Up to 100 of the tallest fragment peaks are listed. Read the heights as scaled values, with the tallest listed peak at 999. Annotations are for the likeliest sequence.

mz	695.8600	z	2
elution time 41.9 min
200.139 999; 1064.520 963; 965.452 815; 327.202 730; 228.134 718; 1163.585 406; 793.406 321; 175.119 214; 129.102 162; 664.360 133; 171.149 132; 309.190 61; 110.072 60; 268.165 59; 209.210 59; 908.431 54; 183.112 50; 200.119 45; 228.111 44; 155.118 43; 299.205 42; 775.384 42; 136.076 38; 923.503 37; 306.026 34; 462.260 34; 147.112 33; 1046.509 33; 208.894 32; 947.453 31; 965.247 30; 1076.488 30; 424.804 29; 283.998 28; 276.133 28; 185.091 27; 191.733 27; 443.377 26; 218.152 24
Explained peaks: 175.119: y1 +R; 664.360: y6; 793.406: y7 +E; 908.431: y8 +D; 965.452: y9 +G; 1064.520: y10 +V; 1163.585: y11 +V; 228.134: b2 +NL; 327.202: b3 +V; 1046.509: y10-H2O; 309.190: b3-H2O; 200.139: a2; 299.205: a3
Best match: NLVVGDETTSSLR
Estimated confidence: confident, 99%
Modifications: none | Molecular formula: C57H99N17O23 | Theoretical neutral mass: 1389.7100 Da | Explained intensity: 82% | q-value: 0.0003 | Measured neutral mass: 1389.705 Da

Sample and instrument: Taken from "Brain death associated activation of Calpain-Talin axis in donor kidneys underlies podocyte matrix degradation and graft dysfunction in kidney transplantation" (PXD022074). Sample species: Homo sapiens. Experimental condition: run type: fraction series; material: kidney cortex biopsy, pooled; fraction: gel slice 04. Proteins were digested with trypsin. Source instrument: Q Exactive HF.